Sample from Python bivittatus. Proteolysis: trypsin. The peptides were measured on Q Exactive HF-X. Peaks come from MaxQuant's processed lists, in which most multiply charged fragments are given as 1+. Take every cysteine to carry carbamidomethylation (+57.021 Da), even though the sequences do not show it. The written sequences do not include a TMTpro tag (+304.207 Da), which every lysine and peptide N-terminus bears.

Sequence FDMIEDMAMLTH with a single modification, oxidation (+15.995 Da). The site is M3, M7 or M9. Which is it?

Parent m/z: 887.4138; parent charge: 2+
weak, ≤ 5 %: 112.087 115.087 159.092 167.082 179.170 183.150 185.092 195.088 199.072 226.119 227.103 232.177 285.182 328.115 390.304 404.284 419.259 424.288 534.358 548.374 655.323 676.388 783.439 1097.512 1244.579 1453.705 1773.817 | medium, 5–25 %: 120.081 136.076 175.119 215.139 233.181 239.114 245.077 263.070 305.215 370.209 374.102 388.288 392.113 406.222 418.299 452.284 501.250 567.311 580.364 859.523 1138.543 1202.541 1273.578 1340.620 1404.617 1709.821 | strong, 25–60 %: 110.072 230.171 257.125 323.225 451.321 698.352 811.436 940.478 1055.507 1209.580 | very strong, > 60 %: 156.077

Supporting ion data: y4 at 501.250, b7 at 1202.541 and b8 at 1273.578. Fit: M7, not M9. Putting the modification on M7 matches b3 at 698.352, b4 at 811.436 and b6 at 1055.507; putting it on M3 does not. It is on M7, making the peptide FDMIEDM[Oxidation]AMLTH.

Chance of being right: 99%
Fragment matches:
110.07: immonium H
120.08: immonium F
156.08: y1
215.14: LT internal
239.11: y2-H2O
245.08: ED internal
257.13: y2
263.07: DM[Oxidation] internal
305.22: tag ion
370.21: y3
374.10: EDM[Oxidation]-H2O internal
392.11: EDM[Oxidation] internal
424.29: a1
452.28: b1
501.25: y4
567.31: b2
655.32: y6-CH4SO
698.35: b3
783.44: a4
811.44: b4
940.48: b5
1055.51: b6
1138.54: b7-CH4SO
1202.54: b7
1209.58: b8-CH4SO
1273.58: b8
1340.62: b9-CH4SO
1404.62: b9
1453.71: b10-CH4SO
1773.82: parent